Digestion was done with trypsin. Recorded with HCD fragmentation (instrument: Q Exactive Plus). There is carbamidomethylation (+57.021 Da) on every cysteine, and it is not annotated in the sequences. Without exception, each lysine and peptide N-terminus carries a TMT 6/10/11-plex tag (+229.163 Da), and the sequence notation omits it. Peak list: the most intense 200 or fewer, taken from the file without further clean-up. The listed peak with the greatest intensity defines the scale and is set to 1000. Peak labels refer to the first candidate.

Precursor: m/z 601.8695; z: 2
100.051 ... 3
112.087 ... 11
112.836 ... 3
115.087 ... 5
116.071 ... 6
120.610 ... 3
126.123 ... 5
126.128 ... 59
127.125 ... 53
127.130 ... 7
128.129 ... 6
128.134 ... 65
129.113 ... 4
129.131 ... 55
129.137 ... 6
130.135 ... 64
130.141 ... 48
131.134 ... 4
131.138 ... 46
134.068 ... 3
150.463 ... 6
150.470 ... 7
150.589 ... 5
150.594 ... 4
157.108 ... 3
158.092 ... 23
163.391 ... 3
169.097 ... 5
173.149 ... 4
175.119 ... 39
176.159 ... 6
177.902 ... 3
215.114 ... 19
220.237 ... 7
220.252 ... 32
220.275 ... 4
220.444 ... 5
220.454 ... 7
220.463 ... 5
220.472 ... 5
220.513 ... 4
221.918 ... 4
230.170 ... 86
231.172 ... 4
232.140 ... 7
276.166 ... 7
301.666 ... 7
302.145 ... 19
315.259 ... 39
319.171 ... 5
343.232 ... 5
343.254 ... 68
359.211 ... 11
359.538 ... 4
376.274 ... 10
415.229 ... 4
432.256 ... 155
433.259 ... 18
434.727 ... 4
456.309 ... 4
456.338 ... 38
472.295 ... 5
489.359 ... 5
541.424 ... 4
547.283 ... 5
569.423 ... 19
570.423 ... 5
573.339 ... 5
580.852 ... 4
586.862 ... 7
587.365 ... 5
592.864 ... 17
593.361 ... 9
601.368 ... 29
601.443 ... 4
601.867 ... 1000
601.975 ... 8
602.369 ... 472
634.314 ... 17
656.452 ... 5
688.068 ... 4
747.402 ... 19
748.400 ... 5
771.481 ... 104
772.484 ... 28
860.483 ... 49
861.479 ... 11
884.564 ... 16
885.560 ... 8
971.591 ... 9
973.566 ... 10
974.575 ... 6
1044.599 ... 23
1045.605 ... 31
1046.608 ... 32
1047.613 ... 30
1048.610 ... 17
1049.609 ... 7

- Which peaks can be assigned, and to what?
  112.087 Imm-R-NH3 | 126.123 reporter | 126.128 reporter | 127.125 reporter | 127.130 reporter | 128.129 reporter | 128.134 reporter | 129.113 Imm-R | 129.131 reporter | 129.137 reporter | 130.135 reporter | 130.141 reporter | 131.134 reporter | 131.138 reporter | 157.108 y1-H2O | 158.092 y1-NH3 | 175.119 y1 | 215.114 y2-NH3 | 230.170 intact tag | 231.172 intact tag iso1 | 232.140 y2 | 302.145 y3-NH3 | 315.259 a1 | 319.171 y3 | 343.254 b1 | 415.229 y4-NH3 | 432.256 y4 | 433.259 y4 iso1 | 456.338 b2 | 541.424 a3 | 547.283 y5 | 569.423 b3 | 570.423 b3 iso1 | 592.864 precursor-H2O++ | 593.361 precursor-H2O++ iso1 | 601.867 precursor++ | 602.369 precursor++ iso1 | 634.314 y6 | 656.452 b4 | 747.402 y7 | 748.400 y7 iso1 | 771.481 b5 | 772.484 b5 iso1 | 860.483 y8 | 861.479 y8 iso1 | 884.564 b6 | 885.560 b6 iso1 | 971.591 b7

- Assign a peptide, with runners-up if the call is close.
  ILISDLSGR
Probability: 99%

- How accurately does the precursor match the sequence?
  The calculated m/z is 601.8689, so the error is +0.9 ppm.

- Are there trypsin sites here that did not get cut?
  Missed sites: 0.